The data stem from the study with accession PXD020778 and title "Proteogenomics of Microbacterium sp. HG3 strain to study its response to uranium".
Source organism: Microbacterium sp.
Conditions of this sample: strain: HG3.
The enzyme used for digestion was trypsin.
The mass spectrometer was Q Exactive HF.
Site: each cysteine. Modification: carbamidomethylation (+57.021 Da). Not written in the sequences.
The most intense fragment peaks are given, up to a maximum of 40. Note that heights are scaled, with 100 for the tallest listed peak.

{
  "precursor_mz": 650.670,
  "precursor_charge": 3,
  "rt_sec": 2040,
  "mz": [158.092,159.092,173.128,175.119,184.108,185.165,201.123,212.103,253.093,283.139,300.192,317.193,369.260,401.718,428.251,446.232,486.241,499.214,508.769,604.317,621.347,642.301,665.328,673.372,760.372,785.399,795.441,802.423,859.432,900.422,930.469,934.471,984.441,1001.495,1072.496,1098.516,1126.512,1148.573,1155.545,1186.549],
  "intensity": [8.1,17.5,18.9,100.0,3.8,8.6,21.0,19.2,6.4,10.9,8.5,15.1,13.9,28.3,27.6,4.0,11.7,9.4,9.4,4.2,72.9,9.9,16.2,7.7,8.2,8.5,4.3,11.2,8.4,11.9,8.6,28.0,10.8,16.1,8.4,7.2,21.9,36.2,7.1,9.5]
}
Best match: VLRHDPTDVDWLGRDR
Confidence: highly likely
Molecular formula: C84H132N28O26; Theoretical neutral mass: 1948.9868 Da; Share of listed intensity explained: 60%; Bonds covered: 5 of 15; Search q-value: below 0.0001; Observed mass: 1948.988 Da
Fragment ions:
y(1) 175.119
y(6) 802.423
y(6)(2+) 401.718
y(8)(2+) 508.769
y(11)(2+) 665.328
b(3) 369.260
b(5) 621.347
b(8) 934.471
b(10) 1148.573
y(1)-NH3 158.092
y(4)-NH3 486.241
y(6)-NH3 785.399
y(7)-NH3 900.422
b(5)-NH3 604.317
a(2) 185.165
int. HD 253.093
immonium W 159.092
Looks chimeric with: SLVAAVM[Oxidation]ANPPSK, 2+, precursor 650.85. Ions: b(2) 201.123, b(3) 300.192, y(4) 428.251, y(8) 859.432, y(9) 930.469